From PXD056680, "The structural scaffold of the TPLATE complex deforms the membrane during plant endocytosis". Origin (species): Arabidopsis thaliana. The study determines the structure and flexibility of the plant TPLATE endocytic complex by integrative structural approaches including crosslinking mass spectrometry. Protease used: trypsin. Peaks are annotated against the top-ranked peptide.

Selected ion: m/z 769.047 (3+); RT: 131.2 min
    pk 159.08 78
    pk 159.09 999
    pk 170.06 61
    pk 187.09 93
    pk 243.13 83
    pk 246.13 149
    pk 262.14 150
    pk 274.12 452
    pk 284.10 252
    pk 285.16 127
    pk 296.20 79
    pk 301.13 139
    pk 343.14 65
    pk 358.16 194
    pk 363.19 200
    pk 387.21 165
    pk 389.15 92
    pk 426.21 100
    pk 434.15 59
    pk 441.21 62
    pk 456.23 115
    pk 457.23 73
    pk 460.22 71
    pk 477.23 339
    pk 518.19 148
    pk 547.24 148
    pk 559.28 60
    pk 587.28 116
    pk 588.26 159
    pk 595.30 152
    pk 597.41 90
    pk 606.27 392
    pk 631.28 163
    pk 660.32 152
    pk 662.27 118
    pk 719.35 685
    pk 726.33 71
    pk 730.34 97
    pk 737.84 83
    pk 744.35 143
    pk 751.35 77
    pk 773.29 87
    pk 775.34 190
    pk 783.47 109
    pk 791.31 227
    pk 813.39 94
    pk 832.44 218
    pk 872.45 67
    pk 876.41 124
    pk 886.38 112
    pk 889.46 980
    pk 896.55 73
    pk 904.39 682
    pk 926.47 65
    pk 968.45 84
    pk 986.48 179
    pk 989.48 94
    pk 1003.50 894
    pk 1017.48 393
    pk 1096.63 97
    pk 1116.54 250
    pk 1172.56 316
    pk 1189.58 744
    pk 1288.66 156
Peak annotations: {"262.14": "y2 +DK", "363.19": "y3 +T", "477.23": "y4 +N", "606.27": "y5 +E", "719.35": "y6 +L", "832.44": "y7 +L", "889.46": "y8 +G", "1003.50": "y9 +N", "1189.58": "y10 +W", "595.30": "y10^2", "1288.66": "y11 +V", "274.12": "b2 +IC(+57.02)", "387.21": "b3 +L", "547.24": "b4 +C(+57.02)", "660.32": "b5 +L", "775.34": "b6 +D", "904.39": "b7 +E", "1017.48": "b8 +I", "1116.54": "b9 +V", "588.26": "y5-H2O", "872.45": "y8-NH3", "986.48": "y9-NH3", "1172.56": "y10-NH3", "886.38": "b7-H2O", "246.13": "a2", "989.48": "a8", "243.13": "internal EI", "285.16": "internal NGL", "301.13": "internal WN", "389.15": "internal C(+57.02)LD", "434.15": "internal C(+57.02)LC(+57.02)", "457.23": "internal DEIV", "518.19": "internal C(+57.02)LDE", "159.09": "Imm-W"}
First choice: IC(+57.02)LC(+57.02)LDEIVWNGLLENTDK (0.99)
Elemental formula: C100H161N25O33S2
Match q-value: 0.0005